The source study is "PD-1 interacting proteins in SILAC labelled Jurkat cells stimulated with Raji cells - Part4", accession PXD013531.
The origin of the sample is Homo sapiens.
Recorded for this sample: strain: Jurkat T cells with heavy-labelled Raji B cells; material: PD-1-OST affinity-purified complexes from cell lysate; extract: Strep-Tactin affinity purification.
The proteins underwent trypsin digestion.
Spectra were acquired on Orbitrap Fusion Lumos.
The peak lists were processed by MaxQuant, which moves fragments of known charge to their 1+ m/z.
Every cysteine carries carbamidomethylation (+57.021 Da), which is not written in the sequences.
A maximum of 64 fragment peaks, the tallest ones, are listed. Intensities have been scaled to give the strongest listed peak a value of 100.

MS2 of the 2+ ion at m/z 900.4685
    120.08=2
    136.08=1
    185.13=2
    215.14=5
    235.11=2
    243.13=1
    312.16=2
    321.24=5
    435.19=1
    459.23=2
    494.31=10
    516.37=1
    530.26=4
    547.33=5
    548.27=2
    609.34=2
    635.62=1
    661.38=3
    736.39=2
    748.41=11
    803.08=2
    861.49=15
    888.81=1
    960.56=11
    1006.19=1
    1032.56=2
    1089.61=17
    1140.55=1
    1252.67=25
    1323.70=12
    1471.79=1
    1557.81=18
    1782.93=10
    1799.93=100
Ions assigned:
120.08: immonium F
136.08: immonium Y
185.13: y1
215.14: a2
235.11: SF internal
243.13: b2
312.16: b3-H2O
321.24: y2
459.23: b4-H2O
530.26: b5-H2O
547.33: y4
548.27: b5
661.38: y5
748.41: y6
861.49: y7
960.56: y8
1089.61: y9
1252.67: y10
1323.70: y11
1557.81: y13
1799.93: prec
ID: EISFAYEVLSNPEK[Label:13C(6)15N(2)]R[Label:13C(6)15N(4)] (0.99)
Monoisotopic mass: 1798.9220 Da; Cleavages seen: 11 of 14; Protein match: DnaJ homolog subfamily A member 2 (DNAJA2, O60884); Protein positions: 49-63; Stretches of unproven order: E1-I2, S3-F4, P12-E13